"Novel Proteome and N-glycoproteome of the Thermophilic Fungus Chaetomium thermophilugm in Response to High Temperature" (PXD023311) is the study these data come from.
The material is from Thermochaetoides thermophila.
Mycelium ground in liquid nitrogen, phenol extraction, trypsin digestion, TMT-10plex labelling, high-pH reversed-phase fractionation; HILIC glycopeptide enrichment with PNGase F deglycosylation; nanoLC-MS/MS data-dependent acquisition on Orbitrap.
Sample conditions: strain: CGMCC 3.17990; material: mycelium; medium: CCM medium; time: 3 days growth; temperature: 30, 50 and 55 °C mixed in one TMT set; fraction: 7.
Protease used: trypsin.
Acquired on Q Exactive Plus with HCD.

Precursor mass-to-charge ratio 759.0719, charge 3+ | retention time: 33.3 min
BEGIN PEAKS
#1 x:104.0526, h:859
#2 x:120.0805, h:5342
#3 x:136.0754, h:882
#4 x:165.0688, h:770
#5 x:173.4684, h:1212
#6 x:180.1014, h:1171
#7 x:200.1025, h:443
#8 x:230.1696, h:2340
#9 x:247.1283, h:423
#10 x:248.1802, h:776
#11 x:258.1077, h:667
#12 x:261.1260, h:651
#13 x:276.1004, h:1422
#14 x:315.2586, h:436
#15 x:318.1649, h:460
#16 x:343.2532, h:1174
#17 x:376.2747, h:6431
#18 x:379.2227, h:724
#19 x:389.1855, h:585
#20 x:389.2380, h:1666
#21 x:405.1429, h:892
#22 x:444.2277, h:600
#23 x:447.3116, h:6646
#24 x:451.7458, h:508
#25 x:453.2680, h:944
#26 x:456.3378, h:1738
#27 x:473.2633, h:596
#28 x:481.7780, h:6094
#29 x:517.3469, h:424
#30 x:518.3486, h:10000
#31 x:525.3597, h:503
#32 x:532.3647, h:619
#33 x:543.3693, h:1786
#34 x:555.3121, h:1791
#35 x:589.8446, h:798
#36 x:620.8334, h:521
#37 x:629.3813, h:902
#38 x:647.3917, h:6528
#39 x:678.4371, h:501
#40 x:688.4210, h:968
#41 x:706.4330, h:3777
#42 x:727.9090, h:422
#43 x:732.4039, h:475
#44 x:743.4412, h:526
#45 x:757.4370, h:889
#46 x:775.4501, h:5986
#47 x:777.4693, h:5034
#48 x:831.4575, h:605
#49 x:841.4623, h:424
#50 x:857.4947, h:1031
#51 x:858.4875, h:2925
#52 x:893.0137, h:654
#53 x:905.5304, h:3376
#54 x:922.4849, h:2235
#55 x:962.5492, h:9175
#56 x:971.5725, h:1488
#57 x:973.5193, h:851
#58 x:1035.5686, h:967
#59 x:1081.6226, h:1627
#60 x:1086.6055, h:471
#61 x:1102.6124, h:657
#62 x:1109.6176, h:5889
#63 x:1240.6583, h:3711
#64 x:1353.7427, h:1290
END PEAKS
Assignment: (+229.16)-IISYAQGFMLM(+15.99)QEAAK(+229.16) (confidence 90%)
Mods: a TMT 6/10/11-plex tag on the N-terminus, oxidation on M11 and a TMT 6/10/11-plex tag on K16
Molecular formula: C97[13C]8H169N21[15N]2O28S2
Error: -9.6 ppm
Intensity explained: 80%
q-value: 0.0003
Source protein: 6-phosphogluconate dehydrogenase, decarboxylating (CTHT_0060270, G0SEZ8)
Residues whose order the peaks leave open: none
Labelled peaks:
mz,ion
104.05,imm M
120.08,imm F
136.08,imm Y
200.10,internal AQ
230.17,cleaved tag
258.11,internal QE
261.13,internal LM(+15.99)
276.10,internal M(+15.99)Q
315.26,a1+
343.25,b1+
376.27,y1+
379.22,y5-H2O++
389.19,internal LM(+15.99)Q
405.14,internal M(+15.99)QE
447.31,y2+
456.34,b2+
518.35,y3+
525.36,b3-H2O+
543.37,b3+
629.38,y4-H2O+
647.39,y4+
678.44,a4+
688.42,b4-H2O+
706.43,b4+
757.44,y5-H2O+
775.45,y5+
777.47,b5+
858.49,y6-CH4SO+
905.53,b6+
922.48,y6+
962.55,b7+
971.57,y7-CH4SO+
1035.57,y7+
1081.62,a8+
1102.61,y8-CH4SO+
1109.62,b8+
1240.66,b9+
1353.74,b10+